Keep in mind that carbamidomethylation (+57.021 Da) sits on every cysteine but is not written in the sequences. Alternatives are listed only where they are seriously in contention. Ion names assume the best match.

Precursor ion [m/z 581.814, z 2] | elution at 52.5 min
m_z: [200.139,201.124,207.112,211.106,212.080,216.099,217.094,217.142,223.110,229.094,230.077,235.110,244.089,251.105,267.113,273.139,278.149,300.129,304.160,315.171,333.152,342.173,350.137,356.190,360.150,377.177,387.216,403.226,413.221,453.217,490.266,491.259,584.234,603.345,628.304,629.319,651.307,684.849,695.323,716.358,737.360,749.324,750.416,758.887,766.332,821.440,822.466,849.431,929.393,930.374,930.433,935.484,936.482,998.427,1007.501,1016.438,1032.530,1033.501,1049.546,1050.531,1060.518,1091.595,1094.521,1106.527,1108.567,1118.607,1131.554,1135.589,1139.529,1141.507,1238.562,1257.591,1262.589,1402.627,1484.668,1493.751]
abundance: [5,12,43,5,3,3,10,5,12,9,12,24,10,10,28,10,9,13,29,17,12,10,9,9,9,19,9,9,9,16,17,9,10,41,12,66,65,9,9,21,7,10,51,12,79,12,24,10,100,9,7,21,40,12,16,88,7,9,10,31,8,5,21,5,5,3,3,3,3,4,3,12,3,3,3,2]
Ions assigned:
377.177 → y3+
490.266 → y4+
603.345 → y5+
750.416 → y6+
821.440 → y7+
935.484 → y8+
1049.546 → y9+
342.173 → b3+
413.221 → b4+
360.150 → y3-NH3+
1032.530 → y9-NH3+
211.106 → b2-NH3+
200.139 → a2+
ID: INNAFLLSDR
Chance of being right: 0.99
Modified residues: none | Elemental formula: C51H83N15O16 | Calculated monoisotopic mass: 1161.6142 Da | Explained intensity: 17% | Bond coverage: 7 of 9 | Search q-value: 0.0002 | Measured neutral mass: 1161.613 Da

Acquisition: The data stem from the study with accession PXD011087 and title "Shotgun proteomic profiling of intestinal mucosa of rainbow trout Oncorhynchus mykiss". The specimen is from Oncorhynchus mykiss. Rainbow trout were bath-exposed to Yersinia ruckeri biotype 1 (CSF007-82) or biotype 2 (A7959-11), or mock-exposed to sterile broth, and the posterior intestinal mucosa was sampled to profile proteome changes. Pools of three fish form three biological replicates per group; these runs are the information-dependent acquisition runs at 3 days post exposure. Posterior intestinal mucosa scraped, pooled from 3 fish, lysed in urea/thiourea/CHAPS buffer, FASP digestion with trypsin/Lys-C, iRT peptides spiked; microflow C18 LC on TripleTOF 5600+, information-dependent acquisition (Top-40) for library, SWATH for quantification. The sample was digested using trypsin. The experiment used TripleTOF 5600 as its mass spectrometer.